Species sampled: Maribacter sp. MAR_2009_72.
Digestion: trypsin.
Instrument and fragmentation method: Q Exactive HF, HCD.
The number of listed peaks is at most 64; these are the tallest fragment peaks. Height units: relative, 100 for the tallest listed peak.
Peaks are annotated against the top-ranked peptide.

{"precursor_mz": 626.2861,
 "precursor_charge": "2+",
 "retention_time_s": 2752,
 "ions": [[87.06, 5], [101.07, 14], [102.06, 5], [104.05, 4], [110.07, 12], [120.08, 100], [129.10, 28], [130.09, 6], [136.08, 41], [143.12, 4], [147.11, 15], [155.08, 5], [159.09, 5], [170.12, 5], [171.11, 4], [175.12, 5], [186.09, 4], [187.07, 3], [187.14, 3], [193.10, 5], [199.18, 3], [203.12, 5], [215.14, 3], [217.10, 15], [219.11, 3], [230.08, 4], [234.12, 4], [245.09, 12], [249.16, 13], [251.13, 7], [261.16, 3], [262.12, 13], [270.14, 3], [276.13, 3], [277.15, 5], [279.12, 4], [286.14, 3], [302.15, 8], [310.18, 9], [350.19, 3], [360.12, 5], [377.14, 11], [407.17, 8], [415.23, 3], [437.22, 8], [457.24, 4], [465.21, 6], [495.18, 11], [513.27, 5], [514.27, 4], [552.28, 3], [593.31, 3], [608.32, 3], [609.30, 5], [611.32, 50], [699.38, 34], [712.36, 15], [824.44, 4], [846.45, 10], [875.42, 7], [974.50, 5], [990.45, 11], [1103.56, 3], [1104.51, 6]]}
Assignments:
- imm. N, 87.06
- imm. F, 120.08
- y1-H2O, 129.10
- y1-NH3, 130.09
- imm. Y, 136.08
- y1, 147.11
- int. PG, 155.08
- int. ND, 230.08
- a2, 234.12
- b2-NH3, 245.09
- b2, 262.12
- int. PGF, 302.15
- y2, 310.18
- b3-NH3, 360.12
- b3, 377.14
- y3, 457.24
- int. PGFY, 465.21
- y4, 514.27
- y5, 611.32
- y6, 712.36
- y7, 875.42
- y8, 990.45
Sequences that fit:
  FNDYTPGFYK - almost certain
PTMs: none
Precursor error: -2.5 ppm
Bond coverage: 8 of 9
Neutral mass: 1250.558 Da
Order not shown by the fragments: F1-N2